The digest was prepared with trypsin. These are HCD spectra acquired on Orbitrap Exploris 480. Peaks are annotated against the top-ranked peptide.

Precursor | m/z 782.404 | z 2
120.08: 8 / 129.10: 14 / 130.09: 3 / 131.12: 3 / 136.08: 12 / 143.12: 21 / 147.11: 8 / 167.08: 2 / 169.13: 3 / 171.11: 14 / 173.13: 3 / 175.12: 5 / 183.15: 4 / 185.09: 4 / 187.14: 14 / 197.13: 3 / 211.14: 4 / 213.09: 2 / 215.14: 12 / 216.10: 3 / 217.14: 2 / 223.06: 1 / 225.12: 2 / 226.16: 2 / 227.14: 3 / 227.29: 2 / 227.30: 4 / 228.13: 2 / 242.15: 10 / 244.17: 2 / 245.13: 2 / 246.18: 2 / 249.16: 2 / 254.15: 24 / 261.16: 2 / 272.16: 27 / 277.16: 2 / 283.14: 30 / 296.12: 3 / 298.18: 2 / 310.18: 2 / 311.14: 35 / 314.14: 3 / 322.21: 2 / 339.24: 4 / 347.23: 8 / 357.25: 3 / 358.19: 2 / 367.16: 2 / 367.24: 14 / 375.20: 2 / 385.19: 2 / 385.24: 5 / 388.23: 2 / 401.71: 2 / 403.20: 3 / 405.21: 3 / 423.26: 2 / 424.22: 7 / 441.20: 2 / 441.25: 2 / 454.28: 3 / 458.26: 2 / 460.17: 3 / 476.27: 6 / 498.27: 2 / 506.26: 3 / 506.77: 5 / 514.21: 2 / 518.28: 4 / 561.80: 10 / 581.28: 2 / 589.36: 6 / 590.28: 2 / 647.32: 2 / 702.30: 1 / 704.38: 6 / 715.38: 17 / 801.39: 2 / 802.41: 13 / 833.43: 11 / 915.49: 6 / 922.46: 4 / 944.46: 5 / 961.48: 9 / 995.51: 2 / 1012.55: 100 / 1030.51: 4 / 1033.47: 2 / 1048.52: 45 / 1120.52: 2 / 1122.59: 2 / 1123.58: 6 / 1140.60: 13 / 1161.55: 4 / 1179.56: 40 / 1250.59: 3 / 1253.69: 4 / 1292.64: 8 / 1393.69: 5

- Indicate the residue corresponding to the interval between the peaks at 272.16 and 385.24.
  The residue matching the gap of 113.08 is leucine or isoleucine (L/I), residue mass 113.08.

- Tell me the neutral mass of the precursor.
  With 1.00728 as the proton mass, (m/z − 1.00728) × 2 = 1562.793 Da.

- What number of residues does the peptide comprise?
  A total of 14 residues.

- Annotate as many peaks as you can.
  1048.52: y9
1179.56: y10
272.16: b3
254.15: b3-H2O
143.12: a2
171.11: b2
367.24: b4-H2O
129.10: y1-H2O
833.43: y7
961.48: y8
347.23: y3
1292.64: y11
147.11: y1
476.27: y4
589.36: y5
704.38: y6
385.24: b4
1393.69: y12
944.46: y8-NH3
1030.51: y9-H2O
1161.55: y10-H2O
460.17: internal-SQED
130.09: y1-NH3
357.25: a4
458.26: y4-H2O
244.17: a3
246.18: y2
581.28: y10-H2O^2
590.28: y10^2
498.27: b5-H2O

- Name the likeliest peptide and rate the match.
  GITLMSQEDLETVK [0.99]

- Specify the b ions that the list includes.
  b2, b3 and b4.

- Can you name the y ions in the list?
  y1, y2, y3, y4, y5, y6, y7, y8, y9, y10, y11 and y12.

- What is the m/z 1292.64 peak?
  m/z 1292.64 = y11; the last 11 residues (LMSQEDLETVK), charge 1+.